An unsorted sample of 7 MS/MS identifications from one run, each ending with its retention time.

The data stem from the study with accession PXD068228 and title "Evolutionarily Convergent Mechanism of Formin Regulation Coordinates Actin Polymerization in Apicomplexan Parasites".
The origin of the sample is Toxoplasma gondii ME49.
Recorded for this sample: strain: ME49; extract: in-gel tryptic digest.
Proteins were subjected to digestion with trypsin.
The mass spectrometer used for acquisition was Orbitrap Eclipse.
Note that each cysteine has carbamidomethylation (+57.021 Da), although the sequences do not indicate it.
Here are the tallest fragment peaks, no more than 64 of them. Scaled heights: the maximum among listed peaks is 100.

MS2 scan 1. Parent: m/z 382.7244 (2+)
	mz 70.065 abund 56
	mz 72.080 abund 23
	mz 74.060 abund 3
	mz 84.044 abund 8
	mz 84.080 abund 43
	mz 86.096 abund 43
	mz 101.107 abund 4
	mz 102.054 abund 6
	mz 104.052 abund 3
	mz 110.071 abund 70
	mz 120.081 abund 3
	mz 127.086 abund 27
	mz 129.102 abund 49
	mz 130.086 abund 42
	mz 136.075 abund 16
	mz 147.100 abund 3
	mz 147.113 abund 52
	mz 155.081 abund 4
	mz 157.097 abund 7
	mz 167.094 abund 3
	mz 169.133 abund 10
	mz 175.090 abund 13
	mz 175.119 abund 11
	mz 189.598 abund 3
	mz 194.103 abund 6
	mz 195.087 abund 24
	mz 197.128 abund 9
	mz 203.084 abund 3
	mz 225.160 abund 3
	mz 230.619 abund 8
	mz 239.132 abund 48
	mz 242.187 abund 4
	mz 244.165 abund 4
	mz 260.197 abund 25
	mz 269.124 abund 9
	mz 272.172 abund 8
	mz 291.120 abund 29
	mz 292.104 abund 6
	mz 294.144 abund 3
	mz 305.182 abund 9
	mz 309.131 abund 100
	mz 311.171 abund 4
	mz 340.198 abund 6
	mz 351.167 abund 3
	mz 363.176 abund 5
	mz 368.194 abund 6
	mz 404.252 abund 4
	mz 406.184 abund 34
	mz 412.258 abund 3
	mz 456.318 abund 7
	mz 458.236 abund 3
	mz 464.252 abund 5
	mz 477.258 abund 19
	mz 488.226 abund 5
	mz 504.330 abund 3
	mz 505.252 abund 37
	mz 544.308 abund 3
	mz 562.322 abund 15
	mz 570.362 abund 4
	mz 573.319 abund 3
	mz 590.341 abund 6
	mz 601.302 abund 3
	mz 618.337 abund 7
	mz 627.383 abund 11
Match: HGNPVLK
Assignment confidence: very strong, 99%
Runners-up: n/a
Fragment assignments: 70.065 -> P immonium, 72.080 -> V immonium, 84.080 -> K-NH3 immonium, 86.096 -> L/I immonium, 101.107 -> K immonium, 110.071 -> H immonium, 129.102 -> y1-H2O, 130.086 -> y1-NH3, 147.113 -> y1, 167.094 -> a2, 169.133 -> int(PV-CO), 195.087 -> b2, 197.128 -> int(PV), 242.187 -> y2-H2O, 260.197 -> y2, 269.124 -> int(GNP), 291.120 -> b3-H2O, 292.104 -> b3-NH3, 309.131 -> b3, 311.171 -> int(NPV), 368.194 -> int(GNPV), 406.184 -> b4, 456.318 -> y4, 477.258 -> a5, 488.226 -> b5-NH3, 505.252 -> b5, 570.362 -> y5, 590.341 -> a6, 618.337 -> b6, 627.383 -> y6
RT (min): 12.4

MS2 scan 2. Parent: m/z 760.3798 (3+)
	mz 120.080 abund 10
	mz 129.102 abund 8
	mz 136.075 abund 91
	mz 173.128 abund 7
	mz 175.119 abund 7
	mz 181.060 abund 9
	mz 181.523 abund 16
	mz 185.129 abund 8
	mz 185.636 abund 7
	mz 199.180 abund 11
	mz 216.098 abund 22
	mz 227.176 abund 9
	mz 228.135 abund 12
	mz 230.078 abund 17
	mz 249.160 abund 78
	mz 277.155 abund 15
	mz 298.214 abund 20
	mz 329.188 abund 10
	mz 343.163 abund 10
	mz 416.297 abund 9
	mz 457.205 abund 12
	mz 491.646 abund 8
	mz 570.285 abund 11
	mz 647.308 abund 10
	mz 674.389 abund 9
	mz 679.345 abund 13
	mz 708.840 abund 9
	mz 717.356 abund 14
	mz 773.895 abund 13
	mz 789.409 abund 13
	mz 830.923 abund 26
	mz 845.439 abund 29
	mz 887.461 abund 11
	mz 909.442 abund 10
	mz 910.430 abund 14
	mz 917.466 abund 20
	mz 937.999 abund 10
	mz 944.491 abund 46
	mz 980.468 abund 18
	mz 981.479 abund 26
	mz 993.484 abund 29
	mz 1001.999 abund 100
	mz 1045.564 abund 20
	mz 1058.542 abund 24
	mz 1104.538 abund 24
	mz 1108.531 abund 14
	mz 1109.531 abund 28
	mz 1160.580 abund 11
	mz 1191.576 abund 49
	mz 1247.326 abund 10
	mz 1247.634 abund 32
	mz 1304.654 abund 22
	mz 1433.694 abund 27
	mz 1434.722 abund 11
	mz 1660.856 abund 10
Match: YLDNLNLWSDKQDEELRK
Assignment confidence: very strong, 99%
Runners-up: n/a
Fragment assignments: 129.102 -> y1-H2O, 136.075 -> Y immonium, 228.135 -> int(NL), 230.078 -> int(DN), 249.160 -> a2, 277.155 -> b2, 329.188 -> y5-NH3^2+, 343.163 -> int(LDN), 416.297 -> y3, 457.205 -> int(DNLN), 674.389 -> y5, 708.840 -> y11-NH3^2+, 717.356 -> y11^2+, 773.895 -> y12^2+, 789.409 -> y6, 830.923 -> y13^2+, 887.461 -> y14^2+, 917.466 -> y7, 944.491 -> y15^2+, 980.468 -> b16-NH3^2+, 993.484 -> y16-NH3^2+, 1001.999 -> y16^2+, 1045.564 -> y8, 1058.542 -> y17^2+, 1160.580 -> y9, 1247.634 -> y10, 1433.694 -> y11, 1660.856 -> y13
RT (min): 69.5

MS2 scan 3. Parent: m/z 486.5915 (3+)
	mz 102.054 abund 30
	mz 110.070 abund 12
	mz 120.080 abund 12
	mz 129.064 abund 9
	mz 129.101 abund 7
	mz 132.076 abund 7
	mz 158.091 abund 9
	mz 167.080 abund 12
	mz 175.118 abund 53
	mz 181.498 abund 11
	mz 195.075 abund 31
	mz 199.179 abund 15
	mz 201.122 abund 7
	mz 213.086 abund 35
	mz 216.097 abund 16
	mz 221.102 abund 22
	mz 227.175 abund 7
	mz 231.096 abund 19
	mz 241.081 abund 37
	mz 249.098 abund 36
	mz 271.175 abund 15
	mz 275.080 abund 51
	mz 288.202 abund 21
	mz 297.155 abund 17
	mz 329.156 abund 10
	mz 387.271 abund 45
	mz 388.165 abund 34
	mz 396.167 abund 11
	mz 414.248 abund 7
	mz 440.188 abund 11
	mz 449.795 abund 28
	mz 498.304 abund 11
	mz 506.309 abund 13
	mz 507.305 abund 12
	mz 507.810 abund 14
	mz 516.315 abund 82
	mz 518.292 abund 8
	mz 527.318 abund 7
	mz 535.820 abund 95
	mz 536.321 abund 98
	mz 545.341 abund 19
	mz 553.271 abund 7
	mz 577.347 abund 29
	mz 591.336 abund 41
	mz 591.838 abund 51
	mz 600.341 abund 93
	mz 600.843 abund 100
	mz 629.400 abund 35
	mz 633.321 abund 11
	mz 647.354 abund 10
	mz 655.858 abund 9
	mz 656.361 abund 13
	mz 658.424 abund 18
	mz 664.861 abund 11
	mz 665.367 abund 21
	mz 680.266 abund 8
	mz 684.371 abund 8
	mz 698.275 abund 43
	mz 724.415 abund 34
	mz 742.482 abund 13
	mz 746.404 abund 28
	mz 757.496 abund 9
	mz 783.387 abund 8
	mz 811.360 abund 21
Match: EEEGDRLLEVLR
Assignment confidence: very strong, 99%
Runners-up: n/a
Fragment assignments: 102.054 -> a1, 158.091 -> y1-NH3, 175.118 -> y1, 199.179 -> int(LL-CO), 227.175 -> int(LL), 231.096 -> a2, 241.081 -> b2-H2O, 271.175 -> y2-NH3, 288.202 -> y2, 329.156 -> int(GDR), 387.271 -> y3, 449.795 -> y7^2+, 498.304 -> y4-H2O, 507.305 -> y8^2+, 507.810 -> y8^2+ isotope, 516.315 -> y4, 535.820 -> y9^2+, 536.321 -> y9^2+ isotope, 591.336 -> y10-H2O^2+, 591.838 -> y10-H2O^2+ isotope, 600.341 -> y10^2+, 600.843 -> y10^2+ isotope, 629.400 -> y5, 633.321 -> b11-H2O^2+, 655.858 -> y11-H2O^2+, 656.361 -> y11-H2O^2+ isotope, 664.861 -> y11^2+, 698.275 -> b6-H2O, 742.482 -> y6, 811.360 -> b7-H2O
RT (min): 70.0

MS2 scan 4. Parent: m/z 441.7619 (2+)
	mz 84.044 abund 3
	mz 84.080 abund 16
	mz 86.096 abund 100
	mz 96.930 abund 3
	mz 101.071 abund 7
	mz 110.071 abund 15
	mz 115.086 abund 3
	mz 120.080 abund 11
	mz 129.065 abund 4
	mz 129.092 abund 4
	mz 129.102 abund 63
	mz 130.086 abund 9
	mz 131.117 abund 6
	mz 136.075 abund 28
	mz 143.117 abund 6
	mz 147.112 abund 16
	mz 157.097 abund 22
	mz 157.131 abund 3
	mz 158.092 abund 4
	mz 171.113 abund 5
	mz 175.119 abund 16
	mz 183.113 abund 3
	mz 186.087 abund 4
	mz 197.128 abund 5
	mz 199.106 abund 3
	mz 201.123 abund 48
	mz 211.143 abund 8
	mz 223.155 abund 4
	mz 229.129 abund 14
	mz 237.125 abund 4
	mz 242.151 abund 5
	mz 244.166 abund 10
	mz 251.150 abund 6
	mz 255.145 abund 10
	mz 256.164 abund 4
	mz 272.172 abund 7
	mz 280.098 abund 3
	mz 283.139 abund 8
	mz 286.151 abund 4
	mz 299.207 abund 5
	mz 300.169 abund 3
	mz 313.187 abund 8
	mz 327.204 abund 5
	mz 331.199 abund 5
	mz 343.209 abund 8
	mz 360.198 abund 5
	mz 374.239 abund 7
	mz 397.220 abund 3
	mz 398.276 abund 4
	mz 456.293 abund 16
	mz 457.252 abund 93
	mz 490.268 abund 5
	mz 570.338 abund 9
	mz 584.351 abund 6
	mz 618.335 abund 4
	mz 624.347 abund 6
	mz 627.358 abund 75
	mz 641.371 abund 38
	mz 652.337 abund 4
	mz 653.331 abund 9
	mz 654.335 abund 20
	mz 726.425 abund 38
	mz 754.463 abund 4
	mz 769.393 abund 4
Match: AGLGQLAPR
Assignment confidence: very strong, 99%
Runners-up: n/a
Fragment assignments: 84.044 -> Q-NH3 immonium, 86.096 -> L/I immonium, 101.071 -> a2, 129.065 -> b2, 158.092 -> y1-NH3, 175.119 -> y1, 242.151 -> b3, 255.145 -> y2-NH3, 272.172 -> y2, 313.187 -> int(QLA), 343.209 -> y3, 456.293 -> y4, 584.351 -> y5, 624.347 -> y6-NH3, 641.371 -> y6, 754.463 -> y7
RT (min): 33.9

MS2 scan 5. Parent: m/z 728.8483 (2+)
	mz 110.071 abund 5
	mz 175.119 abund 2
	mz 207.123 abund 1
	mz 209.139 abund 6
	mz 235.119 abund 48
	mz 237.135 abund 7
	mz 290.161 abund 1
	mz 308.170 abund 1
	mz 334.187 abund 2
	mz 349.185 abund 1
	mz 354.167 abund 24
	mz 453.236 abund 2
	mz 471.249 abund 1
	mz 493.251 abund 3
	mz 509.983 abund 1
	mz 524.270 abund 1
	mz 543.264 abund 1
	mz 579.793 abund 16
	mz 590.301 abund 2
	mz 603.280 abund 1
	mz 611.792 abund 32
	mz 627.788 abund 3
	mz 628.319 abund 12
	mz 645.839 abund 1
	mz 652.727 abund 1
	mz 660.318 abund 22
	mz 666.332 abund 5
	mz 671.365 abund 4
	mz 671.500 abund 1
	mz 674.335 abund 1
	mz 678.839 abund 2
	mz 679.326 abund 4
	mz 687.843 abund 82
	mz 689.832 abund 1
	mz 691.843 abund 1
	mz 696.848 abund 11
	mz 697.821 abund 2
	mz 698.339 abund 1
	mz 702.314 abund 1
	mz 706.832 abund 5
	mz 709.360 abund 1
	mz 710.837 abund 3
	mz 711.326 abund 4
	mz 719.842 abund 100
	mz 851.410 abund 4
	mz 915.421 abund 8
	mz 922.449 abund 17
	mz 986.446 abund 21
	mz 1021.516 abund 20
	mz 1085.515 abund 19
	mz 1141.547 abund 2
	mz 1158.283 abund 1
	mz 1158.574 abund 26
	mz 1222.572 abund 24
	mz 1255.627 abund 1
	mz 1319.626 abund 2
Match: HPHVAGQPHM[Oxidation]SSR
Assignment confidence: very strong, 99%
Runners-up: n/a
Fragment assignments: 110.071 -> H immonium, 175.119 -> y1, 207.123 -> a2, 209.139 -> int(HV-CO), 235.119 -> b2, 237.135 -> int(HV), 308.170 -> int(HVA), 334.187 -> int(PHV), 349.185 -> y3, 354.167 -> b3-H2O, 453.236 -> b4-H2O, 471.249 -> b4, 524.270 -> b5-H2O, 543.264 -> y10^2+, 579.793 -> y11-CH4SO^2+, 590.301 -> int(PHVAGQ), 603.280 -> y11-NH3^2+, 611.792 -> y11^2+, 628.319 -> y12-CH4SO^2+, 660.318 -> y12^2+, 666.332 -> y6-CH4SO, 696.848 -> parent-CH4SO^2+, 709.360 -> b7-H2O, 719.842 -> parent-H2O^2+, 851.410 -> y8-CH4SO, 922.449 -> y9-CH4SO, 986.446 -> y9, 1021.516 -> y10-CH4SO, 1085.515 -> y10, 1158.574 -> y11-CH4SO, 1222.572 -> y11, 1255.627 -> y12-CH4SO, 1319.626 -> y12
RT (min): 10.8

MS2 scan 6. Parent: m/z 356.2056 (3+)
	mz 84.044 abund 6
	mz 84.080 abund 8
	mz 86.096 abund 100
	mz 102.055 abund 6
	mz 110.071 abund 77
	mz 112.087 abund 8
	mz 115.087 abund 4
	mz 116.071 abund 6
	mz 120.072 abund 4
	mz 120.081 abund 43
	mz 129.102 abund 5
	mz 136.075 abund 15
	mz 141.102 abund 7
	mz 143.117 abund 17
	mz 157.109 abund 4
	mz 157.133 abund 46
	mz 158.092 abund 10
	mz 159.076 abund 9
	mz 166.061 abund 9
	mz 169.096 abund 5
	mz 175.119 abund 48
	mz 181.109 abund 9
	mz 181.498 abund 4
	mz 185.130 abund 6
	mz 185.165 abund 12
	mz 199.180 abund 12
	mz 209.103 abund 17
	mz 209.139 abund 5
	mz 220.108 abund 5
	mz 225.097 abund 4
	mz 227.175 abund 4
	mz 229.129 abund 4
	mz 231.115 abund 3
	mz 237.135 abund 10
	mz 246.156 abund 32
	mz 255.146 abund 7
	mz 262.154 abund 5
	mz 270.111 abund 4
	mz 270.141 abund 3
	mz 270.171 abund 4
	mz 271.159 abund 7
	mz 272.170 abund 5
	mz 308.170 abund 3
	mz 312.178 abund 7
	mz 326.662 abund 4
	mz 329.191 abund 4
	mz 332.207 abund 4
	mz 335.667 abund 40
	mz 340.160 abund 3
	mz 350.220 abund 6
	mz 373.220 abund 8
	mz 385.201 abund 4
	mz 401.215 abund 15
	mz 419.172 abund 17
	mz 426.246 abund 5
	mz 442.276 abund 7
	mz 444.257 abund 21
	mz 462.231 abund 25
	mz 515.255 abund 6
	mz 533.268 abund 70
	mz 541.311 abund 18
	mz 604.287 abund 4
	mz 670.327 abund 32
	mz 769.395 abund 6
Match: ALLVHASEAR
Assignment confidence: very strong, 99%
Runners-up: n/a
Fragment assignments: 84.044 -> E-H2O immonium, 86.096 -> L/I immonium, 102.055 -> E immonium, 110.071 -> H immonium, 112.087 -> R-NH3 immonium, 157.109 -> y1-H2O, 157.133 -> a2, 158.092 -> y1-NH3, 159.076 -> int(AS), 175.119 -> y1, 181.109 -> int(HA-CO), 185.130 -> b2, 199.180 -> int(LL-CO), 209.103 -> int(HA), 209.139 -> int(VH-CO), 227.175 -> int(LL), 229.129 -> y2-NH3, 237.135 -> int(VH), 246.156 -> y2, 308.170 -> int(VHA), 326.662 -> y6-H2O^2+, 335.667 -> y6^2+, 350.220 -> int(LVH), 385.201 -> y7^2+, 462.231 -> y4, 515.255 -> y5-H2O, 533.268 -> y5, 670.327 -> y6, 769.395 -> y7
RT (min): 18.4

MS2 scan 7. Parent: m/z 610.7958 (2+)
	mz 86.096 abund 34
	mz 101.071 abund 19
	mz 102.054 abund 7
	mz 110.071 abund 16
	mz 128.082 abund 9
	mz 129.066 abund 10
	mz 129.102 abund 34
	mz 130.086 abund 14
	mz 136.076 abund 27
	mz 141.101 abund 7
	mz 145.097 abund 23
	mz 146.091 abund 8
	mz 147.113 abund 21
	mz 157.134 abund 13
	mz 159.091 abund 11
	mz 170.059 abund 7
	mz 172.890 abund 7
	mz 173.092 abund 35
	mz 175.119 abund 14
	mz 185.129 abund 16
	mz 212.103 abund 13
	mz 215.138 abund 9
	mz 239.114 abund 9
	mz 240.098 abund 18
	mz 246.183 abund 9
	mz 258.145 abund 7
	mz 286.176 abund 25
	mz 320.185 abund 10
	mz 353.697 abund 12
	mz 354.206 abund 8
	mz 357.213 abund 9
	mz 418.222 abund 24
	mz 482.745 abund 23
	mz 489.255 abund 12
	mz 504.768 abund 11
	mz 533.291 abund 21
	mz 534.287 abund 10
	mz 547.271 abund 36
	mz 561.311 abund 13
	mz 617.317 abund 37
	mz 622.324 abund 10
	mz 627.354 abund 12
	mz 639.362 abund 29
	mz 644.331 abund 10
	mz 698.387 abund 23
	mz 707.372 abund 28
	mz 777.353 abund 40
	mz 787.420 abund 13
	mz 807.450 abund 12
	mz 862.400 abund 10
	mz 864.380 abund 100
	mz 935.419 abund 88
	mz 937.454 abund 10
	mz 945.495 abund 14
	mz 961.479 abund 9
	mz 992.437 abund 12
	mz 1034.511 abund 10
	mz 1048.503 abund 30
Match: TALASCGAAGWR
Assignment confidence: very strong, 99%
Runners-up: n/a
Fragment assignments: 86.096 -> L/I immonium, 101.071 -> int(GA-CO), 129.066 -> int(GA), 145.097 -> a2, 157.134 -> int(AL-CO), 159.091 -> W immonium, 173.092 -> b2, 175.119 -> y1, 185.129 -> int(AL), 286.176 -> b3, 357.213 -> b4, 418.222 -> y3, 489.255 -> y4, 617.317 -> y6, 777.353 -> y7, 864.380 -> y8, 935.419 -> y9, 1048.503 -> y10
RT (min): 38.4